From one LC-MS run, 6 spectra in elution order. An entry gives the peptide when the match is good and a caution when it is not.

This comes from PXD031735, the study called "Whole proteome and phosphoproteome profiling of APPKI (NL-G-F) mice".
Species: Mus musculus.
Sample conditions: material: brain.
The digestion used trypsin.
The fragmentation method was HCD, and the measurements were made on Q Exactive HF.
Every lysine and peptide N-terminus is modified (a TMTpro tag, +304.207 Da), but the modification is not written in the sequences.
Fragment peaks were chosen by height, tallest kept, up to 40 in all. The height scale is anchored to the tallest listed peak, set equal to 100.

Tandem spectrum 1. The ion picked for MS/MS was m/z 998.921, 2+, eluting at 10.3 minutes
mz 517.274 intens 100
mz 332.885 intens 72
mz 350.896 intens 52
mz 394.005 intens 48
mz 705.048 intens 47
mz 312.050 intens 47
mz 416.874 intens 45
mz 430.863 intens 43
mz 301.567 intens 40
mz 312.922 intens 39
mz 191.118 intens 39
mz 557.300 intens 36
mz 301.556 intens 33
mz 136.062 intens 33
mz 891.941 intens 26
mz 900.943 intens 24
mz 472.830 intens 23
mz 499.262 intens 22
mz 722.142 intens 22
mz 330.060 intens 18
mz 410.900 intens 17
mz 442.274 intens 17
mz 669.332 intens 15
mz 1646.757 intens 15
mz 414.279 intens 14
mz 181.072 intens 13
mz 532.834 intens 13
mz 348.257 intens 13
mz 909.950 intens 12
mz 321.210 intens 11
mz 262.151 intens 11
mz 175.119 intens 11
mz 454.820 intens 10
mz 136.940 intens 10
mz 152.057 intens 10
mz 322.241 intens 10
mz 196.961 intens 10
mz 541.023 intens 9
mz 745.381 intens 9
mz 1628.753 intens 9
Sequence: HDTSAS[Phospho]TQST[Phospho]PASSR (prob. 30%); HDTSAST[Phospho]QST[Phospho]PASSR (prob. 20%); HDTSASTQS[Phospho]T[Phospho]PASSR (prob. 15%); other (prob. 35%)
Too few site-determining ions to place the modification firmly.
Precursor neutral mass: 1995.827 Da
Peak assignments, assuming the first:
mz 517.274 intens 100 (y5)
mz 332.885 intens 72 (?)
mz 350.896 intens 52 (?)
mz 394.005 intens 48 (?)
mz 705.048 intens 47 (?)
mz 312.050 intens 47 (?)
mz 416.874 intens 45 (?)
mz 430.863 intens 43 (?)
mz 301.567 intens 40 (?)
mz 312.922 intens 39 (?)
mz 191.118 intens 39 (?)
mz 557.300 intens 36 (b2)
mz 301.556 intens 33 (?)
mz 136.062 intens 33 (?)
mz 891.941 intens 26 (?)
mz 900.943 intens 24 (?)
mz 472.830 intens 23 (?)
mz 499.262 intens 22 (y5-H2O)
mz 722.142 intens 22 (?)
mz 330.060 intens 18 (?)
mz 410.900 intens 17 (?)
mz 442.274 intens 17 (b1)
mz 669.332 intens 15 (?)
mz 1646.757 intens 15 (?)
mz 414.279 intens 14 (a1)
mz 181.072 intens 13 (?)
mz 532.834 intens 13 (?)
mz 348.257 intens 13 (?)
mz 909.950 intens 12 (?)
mz 321.210 intens 11 (?)
mz 262.151 intens 11 (y2)
mz 175.119 intens 11 (y1)
mz 454.820 intens 10 (?)
mz 136.940 intens 10 (?)
mz 152.057 intens 10 (?)
mz 322.241 intens 10 (?)
mz 196.961 intens 10 (?)
mz 541.023 intens 9 (?)
mz 745.381 intens 9 (b4)
mz 1628.753 intens 9 (?)

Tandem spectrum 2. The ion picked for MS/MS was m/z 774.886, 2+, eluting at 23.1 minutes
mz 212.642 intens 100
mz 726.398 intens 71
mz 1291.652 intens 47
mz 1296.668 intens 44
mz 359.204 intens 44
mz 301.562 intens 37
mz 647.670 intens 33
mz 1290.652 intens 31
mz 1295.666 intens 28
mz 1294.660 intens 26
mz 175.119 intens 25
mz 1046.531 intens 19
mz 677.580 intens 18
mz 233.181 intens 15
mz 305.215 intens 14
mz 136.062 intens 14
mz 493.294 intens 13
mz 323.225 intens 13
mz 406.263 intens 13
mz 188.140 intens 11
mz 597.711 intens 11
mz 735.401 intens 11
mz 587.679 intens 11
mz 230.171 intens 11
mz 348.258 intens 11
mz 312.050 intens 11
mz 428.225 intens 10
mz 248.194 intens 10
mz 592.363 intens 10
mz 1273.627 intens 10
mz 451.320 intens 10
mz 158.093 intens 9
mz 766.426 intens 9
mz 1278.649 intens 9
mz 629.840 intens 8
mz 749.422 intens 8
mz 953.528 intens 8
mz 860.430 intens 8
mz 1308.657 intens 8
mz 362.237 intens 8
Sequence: TSVSSVSAS[Phospho]PSR (prob. 90%); TSVSSVS[Phospho]ASPSR (prob. 5%)
Too few site-determining ions to place the modification firmly.
Modifications: phosphorylation on S9
Protein match: Neurofilament heavy polypeptide (Nefh, P19246)
Taxon: Mus musculus
Precursor neutral mass: 1547.757 Da
Peak assignments, assuming the first:
mz 212.642 intens 100 (?)
mz 726.398 intens 71 (?)
mz 1291.652 intens 47 (?)
mz 1296.668 intens 44 (?)
mz 359.204 intens 44 (y3)
mz 301.562 intens 37 (?)
mz 647.670 intens 33 (?)
mz 1290.652 intens 31 (?)
mz 1295.666 intens 28 (?)
mz 1294.660 intens 26 (?)
mz 175.119 intens 25 (y1)
mz 1046.531 intens 19 (?)
mz 677.580 intens 18 (?)
mz 233.181 intens 15 (?)
mz 305.215 intens 14 (whole tag)
mz 136.062 intens 14 (?)
mz 493.294 intens 13 (b2)
mz 323.225 intens 13 (?)
mz 406.263 intens 13 (b1)
mz 188.140 intens 11 (?)
mz 597.711 intens 11 (?)
mz 735.401 intens 11 (?)
mz 587.679 intens 11 (?)
mz 230.171 intens 11 (?)
mz 348.258 intens 11 (?)
mz 312.050 intens 11 (?)
mz 428.225 intens 10 (y4-H3PO4)
mz 248.194 intens 10 (?)
mz 592.363 intens 10 (b3)
mz 1273.627 intens 10 (?)
mz 451.320 intens 10 (?)
mz 158.093 intens 9 (y1-NH3)
mz 766.426 intens 9 (b5)
mz 1278.649 intens 9 (?)
mz 629.840 intens 8 (?)
mz 749.422 intens 8 (?)
mz 953.528 intens 8 (?)
mz 860.430 intens 8 (?)
mz 1308.657 intens 8 (?)
mz 362.237 intens 8 (?)

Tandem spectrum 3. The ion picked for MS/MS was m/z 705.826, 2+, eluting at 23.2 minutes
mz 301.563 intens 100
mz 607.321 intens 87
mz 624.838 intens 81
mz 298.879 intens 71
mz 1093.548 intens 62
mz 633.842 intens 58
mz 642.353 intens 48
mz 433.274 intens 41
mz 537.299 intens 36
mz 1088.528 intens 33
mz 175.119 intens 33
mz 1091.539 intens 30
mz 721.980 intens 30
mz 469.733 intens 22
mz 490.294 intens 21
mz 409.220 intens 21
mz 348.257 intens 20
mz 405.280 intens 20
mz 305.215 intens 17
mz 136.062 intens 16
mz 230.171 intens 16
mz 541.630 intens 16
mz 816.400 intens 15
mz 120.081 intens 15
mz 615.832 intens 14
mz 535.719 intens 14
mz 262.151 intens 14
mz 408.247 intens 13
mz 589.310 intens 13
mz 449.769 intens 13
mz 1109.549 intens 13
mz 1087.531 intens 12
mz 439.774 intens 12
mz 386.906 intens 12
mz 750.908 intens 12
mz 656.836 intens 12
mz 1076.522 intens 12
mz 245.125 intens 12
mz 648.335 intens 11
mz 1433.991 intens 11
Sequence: QGM[Oxidation]S[Phospho]PTFSR (prob. 99%)
Modifications: oxidation on M3 and phosphorylation on S4
Protein match: Actin-binding LIM protein 3 (Ablim3, Q69ZX8)
Taxon: Mus musculus
Precursor neutral mass: 1409.637 Da
Peak assignments:
mz 301.563 intens 100 (?)
mz 607.321 intens 87 (y5)
mz 624.838 intens 81 (?)
mz 298.879 intens 71 (?)
mz 1093.548 intens 62 (?)
mz 633.842 intens 58 (?)
mz 642.353 intens 48 (?)
mz 433.274 intens 41 (b1)
mz 537.299 intens 36 (?)
mz 1088.528 intens 33 (?)
mz 175.119 intens 33 (y1)
mz 1091.539 intens 30 (?)
mz 721.980 intens 30 (?)
mz 469.733 intens 22 (?)
mz 490.294 intens 21 (b2)
mz 409.220 intens 21 (y3)
mz 348.257 intens 20 (?)
mz 405.280 intens 20 (a1)
mz 305.215 intens 17 (whole tag)
mz 136.062 intens 16 (?)
mz 230.171 intens 16 (?)
mz 541.630 intens 16 (?)
mz 816.400 intens 15 (?)
mz 120.081 intens 15 (F immonium)
mz 615.832 intens 14 (?)
mz 535.719 intens 14 (?)
mz 262.151 intens 14 (y2)
mz 408.247 intens 13 (?)
mz 589.310 intens 13 (y5-H2O)
mz 449.769 intens 13 (?)
mz 1109.549 intens 13 (?)
mz 1087.531 intens 12 (?)
mz 439.774 intens 12 (?)
mz 386.906 intens 12 (?)
mz 750.908 intens 12 (?)
mz 656.836 intens 12 (precursor-H3PO4++)
mz 1076.522 intens 12 (?)
mz 245.125 intens 12 (y2-NH3)
mz 648.335 intens 11 (?)
mz 1433.991 intens 11 (?)

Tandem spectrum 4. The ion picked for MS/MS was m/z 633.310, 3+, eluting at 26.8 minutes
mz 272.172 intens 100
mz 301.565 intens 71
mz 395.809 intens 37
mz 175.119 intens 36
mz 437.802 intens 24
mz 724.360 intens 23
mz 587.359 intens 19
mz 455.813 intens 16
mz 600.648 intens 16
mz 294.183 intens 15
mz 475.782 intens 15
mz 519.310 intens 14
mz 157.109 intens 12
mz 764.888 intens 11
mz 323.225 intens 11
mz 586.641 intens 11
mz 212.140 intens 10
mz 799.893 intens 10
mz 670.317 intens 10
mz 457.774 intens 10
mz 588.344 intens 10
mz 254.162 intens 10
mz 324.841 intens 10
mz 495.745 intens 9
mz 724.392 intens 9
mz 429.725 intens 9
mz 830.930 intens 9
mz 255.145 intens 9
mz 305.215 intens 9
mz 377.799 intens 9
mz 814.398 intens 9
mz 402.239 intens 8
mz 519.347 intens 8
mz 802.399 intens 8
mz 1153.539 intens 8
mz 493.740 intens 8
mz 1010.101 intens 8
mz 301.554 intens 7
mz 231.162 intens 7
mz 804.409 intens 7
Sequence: RGS[Phospho]PEEATEREPR (prob. 90%)
Modifications: phosphorylation on S3
Protein match: Voltage-dependent N-type calcium channel subunit alpha-1B (Cacna1b, O55017)
Taxon: Mus musculus
Precursor neutral mass: 1896.908 Da
Peak assignments:
mz 272.172 intens 100 (y2)
mz 301.565 intens 71 (?)
mz 395.809 intens 37 (?)
mz 175.119 intens 36 (y1)
mz 437.802 intens 24 (?)
mz 724.360 intens 23 (?)
mz 587.359 intens 19 (b3-H3PO4)
mz 455.813 intens 16 (?)
mz 600.648 intens 16 (precursor-H3PO4+++)
mz 294.183 intens 15 (b3-H3PO4++)
mz 475.782 intens 15 (?)
mz 519.310 intens 14 (?)
mz 157.109 intens 12 (y1-H2O)
mz 764.888 intens 11 (b11-H3PO4++)
mz 323.225 intens 11 (?)
mz 586.641 intens 11 (?)
mz 212.140 intens 10 (?)
mz 799.893 intens 10 (?)
mz 670.317 intens 10 (y12-H3PO4++)
mz 457.774 intens 10 (?)
mz 588.344 intens 10 (?)
mz 254.162 intens 10 (y2-H2O)
mz 324.841 intens 10 (?)
mz 495.745 intens 9 (?)
mz 724.392 intens 9 (?)
mz 429.725 intens 9 (y7++)
mz 830.930 intens 9 (?)
mz 255.145 intens 9 (y2-NH3)
mz 305.215 intens 9 (whole tag)
mz 377.799 intens 9 (?)
mz 814.398 intens 9 (?)
mz 402.239 intens 8 (?)
mz 519.347 intens 8 (?)
mz 802.399 intens 8 (?)
mz 1153.539 intens 8 (?)
mz 493.740 intens 8 (?)
mz 1010.101 intens 8 (?)
mz 301.554 intens 7 (?)
mz 231.162 intens 7 (b1++)
mz 804.409 intens 7 (?)

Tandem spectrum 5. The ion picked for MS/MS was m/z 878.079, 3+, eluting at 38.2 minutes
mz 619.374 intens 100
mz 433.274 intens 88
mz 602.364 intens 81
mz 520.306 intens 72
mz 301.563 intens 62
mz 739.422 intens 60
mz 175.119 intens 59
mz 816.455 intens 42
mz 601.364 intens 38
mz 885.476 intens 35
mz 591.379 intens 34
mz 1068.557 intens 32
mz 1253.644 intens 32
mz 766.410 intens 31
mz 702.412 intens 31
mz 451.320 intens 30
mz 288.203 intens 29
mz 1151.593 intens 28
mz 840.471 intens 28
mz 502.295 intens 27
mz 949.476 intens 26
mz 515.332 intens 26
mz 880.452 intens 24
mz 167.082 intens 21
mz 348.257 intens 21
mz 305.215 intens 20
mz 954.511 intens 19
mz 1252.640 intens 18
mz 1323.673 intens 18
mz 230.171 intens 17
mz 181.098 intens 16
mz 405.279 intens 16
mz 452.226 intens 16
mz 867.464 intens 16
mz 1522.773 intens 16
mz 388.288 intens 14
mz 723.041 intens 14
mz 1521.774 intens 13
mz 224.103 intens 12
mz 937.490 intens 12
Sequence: QSVM[Oxidation]NS[Phospho]PTATM[Oxidation]NNTHSNILR (prob. 90%)
Modifications: oxidation on M4, phosphorylation on S6 and oxidation on M11
Protein match: Glutamate receptor ionotropic, NMDA 2B (Grin2b, Q01097)
Taxon: Mus musculus
Precursor neutral mass: 2631.215 Da
Peak assignments:
mz 619.374 intens 100 (b3)
mz 433.274 intens 88 (b1)
mz 602.364 intens 81 (y5)
mz 520.306 intens 72 (b2)
mz 301.563 intens 62 (?)
mz 739.422 intens 60 (y6)
mz 175.119 intens 59 (y1)
mz 816.455 intens 42 (b5-CH4SO)
mz 601.364 intens 38 (b3-H2O)
mz 885.476 intens 35 (?)
mz 591.379 intens 34 (a3)
mz 1068.557 intens 32 (y9)
mz 1253.644 intens 32 (?)
mz 766.410 intens 31 (b4)
mz 702.412 intens 31 (b4-CH4SO)
mz 451.320 intens 30 (?)
mz 288.203 intens 29 (y2)
mz 1151.593 intens 28 (y10-CH4SO)
mz 840.471 intens 28 (y7)
mz 502.295 intens 27 (b2-H2O)
mz 949.476 intens 26 (b6-H3PO4)
mz 515.332 intens 26 (y4)
mz 880.452 intens 24 (b5)
mz 167.082 intens 21 (?)
mz 348.257 intens 21 (?)
mz 305.215 intens 20 (whole tag)
mz 954.511 intens 19 (y8)
mz 1252.640 intens 18 (y11-CH4SO)
mz 1323.673 intens 18 (y12-CH4SO)
mz 230.171 intens 17 (?)
mz 181.098 intens 16 (?)
mz 405.279 intens 16 (a1)
mz 452.226 intens 16 (HSNI internal)
mz 867.464 intens 16 (?)
mz 1522.773 intens 16 (y14-CH4SO iso1)
mz 388.288 intens 14 (?)
mz 723.041 intens 14 (?)
mz 1521.774 intens 13 (y14-CH4SO)
mz 224.103 intens 12 (?)
mz 937.490 intens 12 (y8-NH3)

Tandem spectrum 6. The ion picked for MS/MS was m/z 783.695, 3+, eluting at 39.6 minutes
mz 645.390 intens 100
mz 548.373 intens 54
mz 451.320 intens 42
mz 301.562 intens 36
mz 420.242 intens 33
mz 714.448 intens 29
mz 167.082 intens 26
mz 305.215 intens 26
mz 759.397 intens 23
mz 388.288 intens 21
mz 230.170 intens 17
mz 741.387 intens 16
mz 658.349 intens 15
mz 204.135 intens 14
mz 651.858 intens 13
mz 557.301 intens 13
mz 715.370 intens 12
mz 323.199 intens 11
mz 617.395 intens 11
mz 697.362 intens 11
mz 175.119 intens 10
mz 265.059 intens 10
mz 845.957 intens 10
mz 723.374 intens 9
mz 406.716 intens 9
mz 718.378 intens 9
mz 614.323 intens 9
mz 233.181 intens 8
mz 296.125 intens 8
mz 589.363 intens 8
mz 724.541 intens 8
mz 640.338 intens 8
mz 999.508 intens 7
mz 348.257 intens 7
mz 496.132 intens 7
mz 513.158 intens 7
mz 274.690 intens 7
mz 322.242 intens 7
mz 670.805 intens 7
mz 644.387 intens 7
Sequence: DHTTPS[Phospho]ENGDVPS[Phospho]PK (prob. 90%); DHTT[Phospho]PSENGDVPS[Phospho]PK (prob. 5%)
Too few site-determining ions to place the modification firmly.
Modifications: phosphorylation on S6 and phosphorylation on S13
Precursor neutral mass: 2348.063 Da
Peak assignments, assuming the first:
mz 645.390 intens 100 (?)
mz 548.373 intens 54 (y2)
mz 451.320 intens 42 (y1)
mz 301.562 intens 36 (?)
mz 420.242 intens 33 (b1)
mz 714.448 intens 29 (y4-H3PO4)
mz 167.082 intens 26 (?)
mz 305.215 intens 26 (whole tag)
mz 759.397 intens 23 (b4)
mz 388.288 intens 21 (?)
mz 230.170 intens 17 (?)
mz 741.387 intens 16 (b4-H2O)
mz 658.349 intens 15 (b3)
mz 204.135 intens 14 (?)
mz 651.858 intens 13 (?)
mz 557.301 intens 13 (b2)
mz 715.370 intens 12 (y3)
mz 323.199 intens 11 (?)
mz 617.395 intens 11 (y3-H3PO4)
mz 697.362 intens 11 (y3-H2O)
mz 175.119 intens 10 (?)
mz 265.059 intens 10 (PS[Phospho] internal)
mz 845.957 intens 10 (?)
mz 723.374 intens 9 (?)
mz 406.716 intens 9 (y4++)
mz 718.378 intens 9 (?)
mz 614.323 intens 9 (?)
mz 233.181 intens 8 (?)
mz 296.125 intens 8 (?)
mz 589.363 intens 8 (?)
mz 724.541 intens 8 (?)
mz 640.338 intens 8 (b3-H2O)
mz 999.508 intens 7 (?)
mz 348.257 intens 7 (?)
mz 496.132 intens 7 (?)
mz 513.158 intens 7 (?)
mz 274.690 intens 7 (y2++)
mz 322.242 intens 7 (?)
mz 670.805 intens 7 (b10-H3PO4++)
mz 644.387 intens 7 (?)